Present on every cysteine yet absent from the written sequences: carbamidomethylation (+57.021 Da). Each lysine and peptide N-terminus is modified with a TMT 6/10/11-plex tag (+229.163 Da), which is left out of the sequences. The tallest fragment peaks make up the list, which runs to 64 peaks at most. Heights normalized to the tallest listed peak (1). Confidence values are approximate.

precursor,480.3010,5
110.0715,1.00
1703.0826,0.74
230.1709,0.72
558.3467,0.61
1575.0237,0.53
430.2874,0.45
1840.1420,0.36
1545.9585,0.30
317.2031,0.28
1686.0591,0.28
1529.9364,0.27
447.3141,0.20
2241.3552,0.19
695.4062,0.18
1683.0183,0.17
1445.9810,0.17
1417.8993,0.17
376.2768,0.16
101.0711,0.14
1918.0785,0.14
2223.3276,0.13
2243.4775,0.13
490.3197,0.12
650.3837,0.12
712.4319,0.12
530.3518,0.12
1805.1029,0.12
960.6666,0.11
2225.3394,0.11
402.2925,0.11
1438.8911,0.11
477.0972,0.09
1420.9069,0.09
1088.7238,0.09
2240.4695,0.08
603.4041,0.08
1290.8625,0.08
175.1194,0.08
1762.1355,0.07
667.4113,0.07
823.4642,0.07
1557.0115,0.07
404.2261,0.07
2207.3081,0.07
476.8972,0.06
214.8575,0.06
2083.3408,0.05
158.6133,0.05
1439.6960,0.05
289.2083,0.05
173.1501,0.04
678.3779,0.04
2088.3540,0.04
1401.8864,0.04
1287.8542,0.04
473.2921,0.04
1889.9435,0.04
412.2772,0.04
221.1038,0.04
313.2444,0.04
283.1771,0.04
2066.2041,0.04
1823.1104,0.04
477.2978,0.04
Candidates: {"SLQHQEKQKLNK": "99%"}
Modified residues: only the fixed ones
Elemental formula: C95[13C]16H189N25[15N]4O28
Calculated mass: 2396.4675 Da
Cleavages seen: 11 of 11
Protein match: NHS-like protein 3 (NHSL3, Q9P206)
Protein positions: 72-83
Residues the ladder does not order: none
Fragment annotation:
* 101.07 = imm(Q)
* 110.07 = imm(H)
* 230.17 = whole tag
* 289.21 = a1
* 317.20 = b1
* 376.28 = y1
* 402.29 = a2
* 412.28 = b2-H2O
* 430.29 = b2
* 473.29 = y2-NH3
* 476.90 = p-NH3⁵⁺
* 477.10 = p-NH3⁵⁺ M+1
* 477.30 = p-NH3⁵⁺ M+2
* 490.32 = y2
* 530.35 = a3
* 558.35 = b3
* 603.40 = y3
* 667.41 = a4
* 678.38 = b4-NH3
* 695.41 = b4
* 823.46 = b5
* 960.67 = y4
* 1088.72 = y5
* 1445.98 = y6
* 1557.01 = y7-H2O
* 1575.02 = y7
* 1686.06 = y8-NH3
* 1703.08 = y8
* 1823.11 = y9-NH3
* 1840.14 = y9

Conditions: In terms of species, the sample is from Homo sapiens. Experimental condition: strain: iPSC line with NKX2-1 GFP and SFTPC tdTomato reporters; material: iPSC-derived alveolar epithelial type 2 cells; genotype: doxycycline-inducible KRAS G12D in AAVS1; extract: whole proteome; tmt mix: doxycycline vs vehicle. Cleavage enzyme: trypsin. The experiment used Q Exactive HF-X as its mass spectrometer. Fragments with a clear isotope pattern were recalculated as singly charged ions.